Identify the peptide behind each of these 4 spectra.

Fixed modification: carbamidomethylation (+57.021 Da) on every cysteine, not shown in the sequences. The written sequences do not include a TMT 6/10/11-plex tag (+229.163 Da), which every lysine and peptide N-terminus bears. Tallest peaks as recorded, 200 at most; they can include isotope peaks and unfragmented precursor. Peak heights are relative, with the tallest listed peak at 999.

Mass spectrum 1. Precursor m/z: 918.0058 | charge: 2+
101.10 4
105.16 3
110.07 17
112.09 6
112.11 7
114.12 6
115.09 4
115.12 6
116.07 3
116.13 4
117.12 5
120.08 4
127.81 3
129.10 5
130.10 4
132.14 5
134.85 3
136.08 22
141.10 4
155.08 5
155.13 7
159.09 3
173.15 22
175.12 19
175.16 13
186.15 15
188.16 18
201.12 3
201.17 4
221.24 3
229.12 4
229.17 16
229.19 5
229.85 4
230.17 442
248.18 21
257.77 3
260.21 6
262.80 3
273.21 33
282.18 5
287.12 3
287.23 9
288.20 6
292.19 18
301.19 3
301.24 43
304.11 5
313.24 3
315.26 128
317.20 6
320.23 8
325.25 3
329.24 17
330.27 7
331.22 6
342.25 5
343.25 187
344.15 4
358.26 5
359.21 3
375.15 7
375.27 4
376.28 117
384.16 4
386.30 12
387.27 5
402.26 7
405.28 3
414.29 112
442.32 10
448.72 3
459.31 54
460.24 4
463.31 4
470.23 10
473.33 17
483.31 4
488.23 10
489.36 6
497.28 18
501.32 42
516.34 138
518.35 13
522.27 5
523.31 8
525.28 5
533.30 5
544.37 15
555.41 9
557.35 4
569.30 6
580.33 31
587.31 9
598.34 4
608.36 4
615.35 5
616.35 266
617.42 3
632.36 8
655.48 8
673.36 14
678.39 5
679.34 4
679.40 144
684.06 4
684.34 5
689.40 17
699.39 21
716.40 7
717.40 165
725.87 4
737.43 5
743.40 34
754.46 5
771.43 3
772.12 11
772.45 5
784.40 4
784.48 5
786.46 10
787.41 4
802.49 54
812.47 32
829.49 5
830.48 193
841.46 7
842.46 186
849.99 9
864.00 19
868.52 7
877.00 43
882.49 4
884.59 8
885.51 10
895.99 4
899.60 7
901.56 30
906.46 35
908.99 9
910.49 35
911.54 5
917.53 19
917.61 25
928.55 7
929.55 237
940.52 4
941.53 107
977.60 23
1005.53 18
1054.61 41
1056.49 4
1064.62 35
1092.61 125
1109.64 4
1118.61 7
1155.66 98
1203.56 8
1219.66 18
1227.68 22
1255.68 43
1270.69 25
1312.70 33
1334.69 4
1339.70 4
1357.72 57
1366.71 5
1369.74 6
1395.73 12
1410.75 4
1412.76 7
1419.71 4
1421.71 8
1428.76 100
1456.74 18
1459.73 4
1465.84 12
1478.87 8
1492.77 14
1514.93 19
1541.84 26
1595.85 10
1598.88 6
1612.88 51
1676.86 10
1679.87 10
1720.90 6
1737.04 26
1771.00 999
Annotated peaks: imm. Y (136.08), tag ion (230.17), SDT internal (304.11), a1+ (315.26), b1+ (343.25), y1-H2O+ (358.26), ASDT internal (375.15), y1+ (376.28), YYG internal (384.16), a2+ (386.30), b2+ (414.29), y2-CH4SO+ (459.31), a3+ (473.33), b3-H2O+ (483.31), b3+ (501.32), y3-CH4SO+ (516.34), y2+ (523.31), y3+ (580.33), b4-H2O+ (598.34), b4+ (616.35), y4-CH4SO+ (679.40), a5+ (689.40), b5-H2O+ (699.39), b5+ (717.40), y4+ (743.40), a6+ (802.49), b6-H2O+ (812.47), b6+ (830.48), y5-CH4SO+ (842.46), a7+ (901.56), y5+ (906.46), prec-H2O++ (908.99), b7-H2O+ (911.54), b7+ (929.55), y6-CH4SO+ (941.53), y6+ (1005.53), y7-CH4SO+ (1054.61), a8+ (1064.62), b8+ (1092.61), y7+ (1118.61), y8-CH4SO+ (1155.66), y8+ (1219.66), a9+ (1227.68), b9+ (1255.68), y9-CH4SO+ (1270.69), b10+ (1312.70), y9+ (1334.69), y10-CH4SO+ (1357.72), b11-CH4SO+ (1395.73), y10+ (1421.71), y11-CH4SO+ (1428.76), b11+ (1459.73), y11+ (1492.77)
Ranked matches:
#1 IASDTIVYYGM[Oxidation]K, probability 99%

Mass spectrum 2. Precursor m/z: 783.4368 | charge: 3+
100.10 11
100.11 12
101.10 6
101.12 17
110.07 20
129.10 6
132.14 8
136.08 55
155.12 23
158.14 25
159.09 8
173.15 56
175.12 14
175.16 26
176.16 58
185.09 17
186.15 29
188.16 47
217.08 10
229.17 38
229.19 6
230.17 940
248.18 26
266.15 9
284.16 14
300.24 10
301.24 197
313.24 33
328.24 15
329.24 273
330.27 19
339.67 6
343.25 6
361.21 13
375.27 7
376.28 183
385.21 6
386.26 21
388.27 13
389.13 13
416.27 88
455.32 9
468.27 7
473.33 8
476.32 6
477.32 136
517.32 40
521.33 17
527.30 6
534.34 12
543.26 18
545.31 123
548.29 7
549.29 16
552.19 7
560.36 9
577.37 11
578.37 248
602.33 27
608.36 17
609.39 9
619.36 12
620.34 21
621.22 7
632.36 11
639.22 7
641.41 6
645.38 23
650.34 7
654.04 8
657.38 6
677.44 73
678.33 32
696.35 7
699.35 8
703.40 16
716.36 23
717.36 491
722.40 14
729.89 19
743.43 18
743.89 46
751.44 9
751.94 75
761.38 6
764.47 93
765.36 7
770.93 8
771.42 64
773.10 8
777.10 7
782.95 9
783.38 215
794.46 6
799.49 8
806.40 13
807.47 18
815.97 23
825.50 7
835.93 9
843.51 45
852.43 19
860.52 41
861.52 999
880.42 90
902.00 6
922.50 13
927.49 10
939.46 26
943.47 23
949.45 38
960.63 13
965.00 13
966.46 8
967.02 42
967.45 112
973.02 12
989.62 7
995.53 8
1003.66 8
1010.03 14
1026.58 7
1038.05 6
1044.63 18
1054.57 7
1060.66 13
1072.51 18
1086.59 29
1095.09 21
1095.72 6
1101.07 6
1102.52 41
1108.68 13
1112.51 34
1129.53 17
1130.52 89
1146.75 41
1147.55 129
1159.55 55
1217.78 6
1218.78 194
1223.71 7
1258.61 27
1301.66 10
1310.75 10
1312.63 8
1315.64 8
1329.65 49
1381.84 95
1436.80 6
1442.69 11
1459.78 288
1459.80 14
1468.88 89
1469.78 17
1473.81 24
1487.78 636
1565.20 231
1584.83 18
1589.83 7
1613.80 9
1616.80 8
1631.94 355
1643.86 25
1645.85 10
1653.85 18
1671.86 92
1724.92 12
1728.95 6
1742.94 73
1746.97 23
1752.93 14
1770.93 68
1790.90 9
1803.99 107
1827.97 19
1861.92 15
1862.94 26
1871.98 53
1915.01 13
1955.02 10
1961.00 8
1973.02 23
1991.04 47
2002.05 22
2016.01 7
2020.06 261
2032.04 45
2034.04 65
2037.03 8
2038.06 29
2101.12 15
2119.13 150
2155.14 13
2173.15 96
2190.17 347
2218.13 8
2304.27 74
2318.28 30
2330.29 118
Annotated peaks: imm. Y (136.08), PS internal (185.09), SE internal (217.08), tag ion (230.17), PSV-H2O internal (266.15), PSV internal (284.16), a1+ (301.24), b1+ (329.24), y1+ (376.28), PSVT internal (385.21), a2+ (388.27), SEGD internal (389.13), b2+ (416.27), KP internal (455.32), y2+ (477.32), a3+ (517.32), YK internal (521.33), b3-H2O+ (527.30), b3+ (545.31), y3-H2O+ (560.36), y3+ (578.37), b4+ (602.33), SYK internal (608.36), KPSV internal (641.41), y4+ (677.44), b5-H2O+ (699.35), b5+ (717.36), y5+ (764.47), YSYK internal (771.42), y10-H2O++ (807.47), y6-H2O+ (843.51), a6+ (852.43), y6+ (861.52), b6+ (880.42), b13-H2O++ (927.49), a7+ (939.46), b7-H2O+ (949.45), y13++ (967.02), b7+ (967.45), a8+ (1102.52), b8-H2O+ (1112.51), b8+ (1130.52), y7+ (1218.78), y8+ (1381.84), a9+ (1459.78), y9+ (1468.88), b9-H2O+ (1469.78), b9+ (1487.78), b10+ (1584.83), y10+ (1631.94), a11+ (1643.86), b11-H2O+ (1653.85), b11+ (1671.86), y11-H2O+ (1728.95), a12+ (1742.94), y11+ (1746.97), b12-H2O+ (1752.93), b12+ (1770.93), y12+ (1803.99), b13+ (1871.98), y13-H2O+ (1915.01), b14-H2O+ (1955.02), b14+ (1973.02), y14-H2O+ (2002.05), y14+ (2020.06)
Ranked matches:
#1 VSEGDYSYKPSVTTK, probability 99%

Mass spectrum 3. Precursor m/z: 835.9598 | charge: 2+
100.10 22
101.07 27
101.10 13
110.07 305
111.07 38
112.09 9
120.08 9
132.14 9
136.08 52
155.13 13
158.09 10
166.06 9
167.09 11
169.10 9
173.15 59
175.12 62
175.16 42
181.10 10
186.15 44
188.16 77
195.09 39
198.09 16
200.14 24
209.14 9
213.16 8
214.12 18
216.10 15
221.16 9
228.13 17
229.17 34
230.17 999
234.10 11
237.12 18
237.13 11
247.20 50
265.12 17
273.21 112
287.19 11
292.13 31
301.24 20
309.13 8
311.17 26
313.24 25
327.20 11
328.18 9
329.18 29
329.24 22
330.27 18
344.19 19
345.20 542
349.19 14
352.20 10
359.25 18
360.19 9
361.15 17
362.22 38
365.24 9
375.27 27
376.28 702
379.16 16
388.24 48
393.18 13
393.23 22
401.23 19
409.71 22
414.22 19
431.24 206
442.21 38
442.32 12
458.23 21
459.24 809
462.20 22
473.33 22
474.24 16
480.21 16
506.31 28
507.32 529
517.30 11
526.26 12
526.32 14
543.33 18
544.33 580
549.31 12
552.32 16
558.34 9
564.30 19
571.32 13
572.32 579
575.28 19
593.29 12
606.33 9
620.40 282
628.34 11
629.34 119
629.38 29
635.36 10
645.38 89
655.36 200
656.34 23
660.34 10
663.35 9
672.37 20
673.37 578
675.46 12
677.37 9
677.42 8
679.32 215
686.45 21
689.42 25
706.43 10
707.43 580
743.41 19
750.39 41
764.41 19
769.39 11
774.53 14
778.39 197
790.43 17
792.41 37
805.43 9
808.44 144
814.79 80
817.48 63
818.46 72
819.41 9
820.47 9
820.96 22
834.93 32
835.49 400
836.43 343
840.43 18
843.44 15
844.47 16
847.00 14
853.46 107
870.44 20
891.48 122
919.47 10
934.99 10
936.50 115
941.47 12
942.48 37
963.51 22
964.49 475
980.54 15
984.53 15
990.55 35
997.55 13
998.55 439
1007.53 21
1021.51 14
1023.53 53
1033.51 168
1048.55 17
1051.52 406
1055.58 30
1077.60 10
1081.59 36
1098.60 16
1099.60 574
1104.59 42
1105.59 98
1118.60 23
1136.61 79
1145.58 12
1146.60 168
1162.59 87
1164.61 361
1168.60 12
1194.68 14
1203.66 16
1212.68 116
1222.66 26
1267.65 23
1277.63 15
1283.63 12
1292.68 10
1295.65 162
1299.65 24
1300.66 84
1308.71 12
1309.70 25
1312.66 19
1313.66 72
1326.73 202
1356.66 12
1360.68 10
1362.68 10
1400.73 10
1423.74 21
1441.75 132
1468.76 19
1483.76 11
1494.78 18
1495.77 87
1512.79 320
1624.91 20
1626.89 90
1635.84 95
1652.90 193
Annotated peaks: imm. Q (101.07), imm. Y (136.08), QS-H2O internal (198.09), NI-CO internal (200.14), QS internal (216.10), NI internal (228.13), tag ion (230.17), TY-CO internal (237.12), TY internal (265.12), YQ internal (292.13), NIT-H2O internal (311.17), NIT internal (329.18), b1+ (345.20), y1-NH3+ (359.25), YQS-H2O internal (361.15), y1+ (376.28), YQS internal (379.16), TYQ internal (393.18), a2+ (431.24), b2-NH3+ (442.21), b2+ (459.24), TYQS internal (480.21), y2+ (507.32), a3+ (544.33), b3+ (572.32), y3+ (620.40), a4+ (645.38), b4-H2O+ (655.36), b4-NH3+ (656.34), b4+ (673.37), y4-H2O+ (689.42), y4+ (707.43), y5-H2O+ (817.48), y5-NH3+ (818.46), b5-NH3+ (819.41), a6+ (936.50), b6+ (964.49), y6-H2O+ (980.54), y6+ (998.55), a7+ (1023.53), b7-H2O+ (1033.51), b7+ (1051.52), y7-H2O+ (1081.59), y7+ (1099.60), a8+ (1136.61), b8-H2O+ (1146.60), b8+ (1164.61), y8-H2O+ (1194.68), y8+ (1212.68), a9+ (1267.65), b9-H2O+ (1277.63), b9+ (1295.65), y9-H2O+ (1308.71), y9-NH3+ (1309.70), y9+ (1326.73)
Ranked matches:
#1 DNITYQSLMK, probability 99%

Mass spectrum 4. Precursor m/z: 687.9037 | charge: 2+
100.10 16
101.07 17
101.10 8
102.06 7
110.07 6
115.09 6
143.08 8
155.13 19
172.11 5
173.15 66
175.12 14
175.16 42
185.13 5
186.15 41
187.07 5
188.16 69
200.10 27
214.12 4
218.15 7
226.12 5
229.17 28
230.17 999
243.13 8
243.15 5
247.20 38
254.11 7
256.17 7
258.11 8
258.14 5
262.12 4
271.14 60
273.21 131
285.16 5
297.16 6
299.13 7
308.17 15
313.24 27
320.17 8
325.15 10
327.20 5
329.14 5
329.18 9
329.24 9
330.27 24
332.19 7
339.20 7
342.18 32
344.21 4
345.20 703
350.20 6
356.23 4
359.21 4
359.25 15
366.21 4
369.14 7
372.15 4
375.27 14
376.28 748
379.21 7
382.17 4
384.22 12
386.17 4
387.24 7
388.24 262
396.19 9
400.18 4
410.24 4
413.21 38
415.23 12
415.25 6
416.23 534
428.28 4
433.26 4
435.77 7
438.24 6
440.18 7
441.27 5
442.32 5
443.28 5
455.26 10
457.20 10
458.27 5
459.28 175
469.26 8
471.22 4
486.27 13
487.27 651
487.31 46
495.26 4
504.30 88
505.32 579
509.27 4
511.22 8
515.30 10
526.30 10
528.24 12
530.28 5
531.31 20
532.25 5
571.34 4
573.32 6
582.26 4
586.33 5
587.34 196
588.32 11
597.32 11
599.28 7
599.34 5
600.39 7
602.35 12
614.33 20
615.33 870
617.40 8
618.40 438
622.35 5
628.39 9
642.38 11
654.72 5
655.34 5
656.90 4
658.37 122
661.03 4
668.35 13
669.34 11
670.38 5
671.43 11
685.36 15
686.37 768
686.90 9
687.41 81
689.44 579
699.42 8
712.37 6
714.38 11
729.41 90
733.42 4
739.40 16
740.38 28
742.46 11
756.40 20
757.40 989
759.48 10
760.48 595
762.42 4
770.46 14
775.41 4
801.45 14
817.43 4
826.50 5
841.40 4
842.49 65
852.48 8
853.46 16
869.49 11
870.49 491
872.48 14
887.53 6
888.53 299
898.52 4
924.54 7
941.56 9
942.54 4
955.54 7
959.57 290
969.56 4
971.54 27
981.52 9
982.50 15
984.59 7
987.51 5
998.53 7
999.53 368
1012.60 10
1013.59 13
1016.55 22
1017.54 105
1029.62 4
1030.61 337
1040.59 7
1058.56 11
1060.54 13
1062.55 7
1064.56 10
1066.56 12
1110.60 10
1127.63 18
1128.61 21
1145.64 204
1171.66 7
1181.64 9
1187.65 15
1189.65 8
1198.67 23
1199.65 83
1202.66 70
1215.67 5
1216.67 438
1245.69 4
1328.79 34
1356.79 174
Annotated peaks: imm. Q (101.07), imm. E (102.06), AA-CO internal (115.09), AA internal (143.08), AQ-CO internal (172.11), AI internal (185.13), AQ internal (200.10), tag ion (230.17), IE internal (243.13), AAI internal (256.17), AAQ internal (271.14), AAQA internal (342.18), b1+ (345.20), y1-NH3+ (359.25), y1+ (376.28), QAAI internal (384.22), a2+ (388.24), b2+ (416.23), y6-H2O++ (435.77), a3+ (459.28), b3-H2O+ (469.26), b3+ (487.27), y2-H2O+ (487.31), y2+ (505.32), a4+ (587.34), b4-H2O+ (597.32), y3-H2O+ (600.39), b4+ (615.33), y3+ (618.40), b5-H2O+ (668.35), b5-NH3+ (669.34), y4-H2O+ (671.43), a6+ (729.41), b6-H2O+ (739.40), b6-NH3+ (740.38), y5-H2O+ (742.46), b6+ (757.40), y5+ (760.48), a7+ (842.49), b7-H2O+ (852.48), b7-NH3+ (853.46), b7+ (870.49), y6+ (888.53), y7-H2O+ (941.56), y7-NH3+ (942.54), y7+ (959.57), a8+ (971.54), b8-H2O+ (981.52), b8-NH3+ (982.50), b8+ (999.53), y8-H2O+ (1012.60), y8-NH3+ (1013.59), y8+ (1030.61)
Ranked matches:
#1 DAAQAAIEK, probability 99%

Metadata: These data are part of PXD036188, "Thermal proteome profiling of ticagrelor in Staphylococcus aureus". The sample was sourced from Staphylococcus aureus. The proteins underwent trypsin digestion. Spectra were acquired on Q Exactive.